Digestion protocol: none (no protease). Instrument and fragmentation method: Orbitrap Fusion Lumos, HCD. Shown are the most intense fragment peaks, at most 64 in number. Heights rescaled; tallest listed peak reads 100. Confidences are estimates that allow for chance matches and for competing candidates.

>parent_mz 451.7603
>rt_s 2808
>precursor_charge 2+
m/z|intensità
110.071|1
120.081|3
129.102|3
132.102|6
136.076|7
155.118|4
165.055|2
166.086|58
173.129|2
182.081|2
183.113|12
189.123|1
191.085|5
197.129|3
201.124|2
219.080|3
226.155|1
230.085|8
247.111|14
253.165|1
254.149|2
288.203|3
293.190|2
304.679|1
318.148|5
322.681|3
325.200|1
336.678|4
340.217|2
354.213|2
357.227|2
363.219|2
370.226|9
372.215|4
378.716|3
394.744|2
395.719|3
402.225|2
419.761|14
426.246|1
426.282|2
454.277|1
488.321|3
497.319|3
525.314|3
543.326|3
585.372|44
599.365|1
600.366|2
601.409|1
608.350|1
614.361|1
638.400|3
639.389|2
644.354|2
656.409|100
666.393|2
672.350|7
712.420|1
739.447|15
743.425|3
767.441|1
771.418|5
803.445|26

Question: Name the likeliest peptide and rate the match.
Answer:
- VM[Oxidation]APRTVL - 99%

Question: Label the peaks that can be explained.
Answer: y1 132.102, int TV-CO 173.129, b2-CH4SO 183.113, int M[Oxidation]A-CO 191.085, int TV 201.124, int M[Oxidation]A 219.080, b2 247.111, b3-CH4SO 254.149, y5^2 293.190, b3 318.148, int APR 325.200, b6^2 336.678, int RTV 357.227, y7-CH4SO^2 370.226, y7^2 402.225, p-CH4SO^2 419.761, int APRT 426.246, int PRTV 454.277, y4 488.321, y5 585.372, b6-CH4SO 608.350, y6-H2O 638.400, y6-NH3 639.389, a6 644.354, y6 656.409, b6 672.350, y7-CH4SO 739.447, a7 743.425, b7 771.418, y7 803.445

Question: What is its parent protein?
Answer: HLA class I histocompatibility antigen, B alpha chain (HLA-B, P01889), residues 3 to 10.

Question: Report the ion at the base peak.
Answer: m/z 656.409, ion y6, the last 6 residues (APRTVL), charge 1+.

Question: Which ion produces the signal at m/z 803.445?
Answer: At m/z 803.445: y7, corresponding to the last 7 residues (MAPRTVL), charge 1+.

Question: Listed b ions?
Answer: b2, b3, b6 and b7.